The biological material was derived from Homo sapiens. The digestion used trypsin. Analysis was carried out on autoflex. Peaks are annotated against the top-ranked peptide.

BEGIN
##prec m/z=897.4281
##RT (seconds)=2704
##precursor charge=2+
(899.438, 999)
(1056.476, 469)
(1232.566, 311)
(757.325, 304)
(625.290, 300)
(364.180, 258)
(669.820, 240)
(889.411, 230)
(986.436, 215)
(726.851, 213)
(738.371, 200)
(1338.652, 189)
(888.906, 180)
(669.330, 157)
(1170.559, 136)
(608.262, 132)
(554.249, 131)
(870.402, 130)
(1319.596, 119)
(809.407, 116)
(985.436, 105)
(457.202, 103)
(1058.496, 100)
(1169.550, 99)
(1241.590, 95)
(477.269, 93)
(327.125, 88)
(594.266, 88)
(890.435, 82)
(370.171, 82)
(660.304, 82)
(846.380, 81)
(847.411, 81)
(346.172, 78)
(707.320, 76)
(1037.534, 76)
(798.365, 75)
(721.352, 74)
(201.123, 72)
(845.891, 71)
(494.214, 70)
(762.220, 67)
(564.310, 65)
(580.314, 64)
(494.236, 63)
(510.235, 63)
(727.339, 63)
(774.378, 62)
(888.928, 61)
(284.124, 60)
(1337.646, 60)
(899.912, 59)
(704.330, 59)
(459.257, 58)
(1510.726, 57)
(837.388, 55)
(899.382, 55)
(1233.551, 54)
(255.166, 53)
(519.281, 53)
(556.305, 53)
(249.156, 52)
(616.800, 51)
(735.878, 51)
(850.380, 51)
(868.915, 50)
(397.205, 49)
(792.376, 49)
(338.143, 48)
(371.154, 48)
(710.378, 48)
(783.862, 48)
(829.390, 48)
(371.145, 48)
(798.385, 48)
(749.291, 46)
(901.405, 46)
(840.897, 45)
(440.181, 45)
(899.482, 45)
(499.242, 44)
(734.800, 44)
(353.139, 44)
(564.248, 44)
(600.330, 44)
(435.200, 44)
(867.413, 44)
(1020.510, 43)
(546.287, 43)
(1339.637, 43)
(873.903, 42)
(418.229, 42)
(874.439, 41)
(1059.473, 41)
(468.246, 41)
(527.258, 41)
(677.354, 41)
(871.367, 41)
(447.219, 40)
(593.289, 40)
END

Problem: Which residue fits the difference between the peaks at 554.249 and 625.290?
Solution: The step is 71.041; alanine (A) has residue mass 71.037 and matches it.

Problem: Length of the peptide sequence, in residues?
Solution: 16 residues long.

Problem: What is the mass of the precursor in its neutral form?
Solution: The value is 1792.842 Da, the product of (m/z − 1.00728) and 2.

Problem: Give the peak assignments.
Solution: 1056.476 (y9), 757.325 (y6), 625.290 (b6), 364.180 (y3), 889.411 (prec-NH3 2+ M+1), 738.371 (b7), 888.906 (prec-NH3 2+), 669.330 (y12 2+), 1170.559 (y10 M+1), 608.262 (b6-NH3), 554.249 (b5), 870.402 (y7), 809.407 (b8), 985.436 (y8), 457.202 (b4), 1169.550 (y10), 594.266 (y5), 1037.534 (b10), 721.352 (b7-NH3), 1337.646 (y12), 792.376 (b8-NH3), 338.143 (internal EHA), 710.378 (a7), 783.862 (y14 2+), 440.181 (b4-NH3), 1020.510 (b10-NH3), 468.246 (internal PALAD)

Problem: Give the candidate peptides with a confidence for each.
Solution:
1) NIDNPALADIYTEHAH, 0.99

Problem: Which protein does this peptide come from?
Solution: WD repeat-containing protein 1 (WDR1, O75083), residues 44 to 59.

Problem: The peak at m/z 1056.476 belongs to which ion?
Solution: Identity of m/z 1056.476: y9 - the last 9 residues (ADIYTEHAH), charge 1+.

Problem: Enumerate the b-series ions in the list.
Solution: b4, b5, b6, b7, b8 and b10.